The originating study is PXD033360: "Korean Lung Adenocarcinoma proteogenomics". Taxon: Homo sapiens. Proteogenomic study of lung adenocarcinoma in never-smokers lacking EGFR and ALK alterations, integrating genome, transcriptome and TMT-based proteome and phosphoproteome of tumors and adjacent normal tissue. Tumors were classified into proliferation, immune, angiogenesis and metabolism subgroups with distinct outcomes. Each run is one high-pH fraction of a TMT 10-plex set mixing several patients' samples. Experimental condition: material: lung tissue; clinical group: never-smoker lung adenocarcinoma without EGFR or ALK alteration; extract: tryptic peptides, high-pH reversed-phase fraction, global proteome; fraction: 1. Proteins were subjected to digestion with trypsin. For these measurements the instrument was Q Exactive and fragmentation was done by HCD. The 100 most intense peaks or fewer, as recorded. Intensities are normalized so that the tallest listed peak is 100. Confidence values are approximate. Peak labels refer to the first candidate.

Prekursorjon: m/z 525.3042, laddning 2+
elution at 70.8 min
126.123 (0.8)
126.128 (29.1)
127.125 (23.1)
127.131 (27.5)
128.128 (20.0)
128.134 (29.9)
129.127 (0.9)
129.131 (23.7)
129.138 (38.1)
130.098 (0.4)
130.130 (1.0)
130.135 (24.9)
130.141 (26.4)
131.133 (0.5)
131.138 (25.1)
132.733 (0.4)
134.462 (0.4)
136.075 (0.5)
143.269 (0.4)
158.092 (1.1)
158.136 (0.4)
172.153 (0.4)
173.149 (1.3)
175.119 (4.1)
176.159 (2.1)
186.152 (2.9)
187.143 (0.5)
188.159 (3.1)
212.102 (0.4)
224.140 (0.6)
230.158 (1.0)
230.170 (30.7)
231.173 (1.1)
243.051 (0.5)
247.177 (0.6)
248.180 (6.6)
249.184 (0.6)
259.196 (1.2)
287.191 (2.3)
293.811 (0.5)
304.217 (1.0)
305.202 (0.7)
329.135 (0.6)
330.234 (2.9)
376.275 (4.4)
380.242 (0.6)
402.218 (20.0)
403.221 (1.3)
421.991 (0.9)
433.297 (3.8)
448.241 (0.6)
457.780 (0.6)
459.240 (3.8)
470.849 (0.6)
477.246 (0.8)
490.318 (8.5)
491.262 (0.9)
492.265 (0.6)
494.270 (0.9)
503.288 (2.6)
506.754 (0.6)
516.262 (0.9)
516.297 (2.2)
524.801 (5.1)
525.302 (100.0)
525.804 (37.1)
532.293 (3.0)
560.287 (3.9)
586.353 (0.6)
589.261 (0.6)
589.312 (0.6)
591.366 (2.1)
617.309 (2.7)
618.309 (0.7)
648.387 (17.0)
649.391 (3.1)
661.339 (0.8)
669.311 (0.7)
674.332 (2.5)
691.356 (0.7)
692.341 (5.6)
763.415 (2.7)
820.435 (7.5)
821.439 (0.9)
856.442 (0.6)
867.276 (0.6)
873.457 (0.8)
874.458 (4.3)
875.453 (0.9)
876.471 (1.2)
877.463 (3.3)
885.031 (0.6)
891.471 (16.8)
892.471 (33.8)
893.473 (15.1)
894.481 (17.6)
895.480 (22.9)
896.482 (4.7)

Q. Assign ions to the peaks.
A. 376.275 -> y1 +K(tmt) | 433.297 -> y2 +G | 490.318 -> y3 +G | 591.366 -> y4 +T | 648.387 -> y5 +G | 763.415 -> y6 +D | 287.191 -> b1 +(tmt)-G | 402.218 -> b2 +D | 459.240 -> b3 +G | 560.287 -> b4 +T | 617.309 -> b5 +G | 674.332 -> b6 +G | 259.196 -> a1 | 532.293 -> a4 | 589.312 -> a5 | 516.297 -> precursor-H2O^2+ | 525.302 -> precursor^2+ | 230.170 -> tag ion | 126.123 -> reporter ion | 126.128 -> reporter ion | 127.125 -> reporter ion | 127.131 -> reporter ion | 128.128 -> reporter ion | 128.134 -> reporter ion | 129.127 -> reporter ion | 129.131 -> reporter ion | 129.138 -> reporter ion | 130.130 -> reporter ion | 130.135 -> reporter ion | 130.141 -> reporter ion | 131.133 -> reporter ion | 131.138 -> reporter ion | 231.173 -> tag ion isotope | 403.221 -> b2 isotope | 525.804 -> precursor^2+ isotope | 618.309 -> b5 isotope | 649.391 -> y5 isotope

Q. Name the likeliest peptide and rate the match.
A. (tmt)-GDGTGGK(tmt) [very high]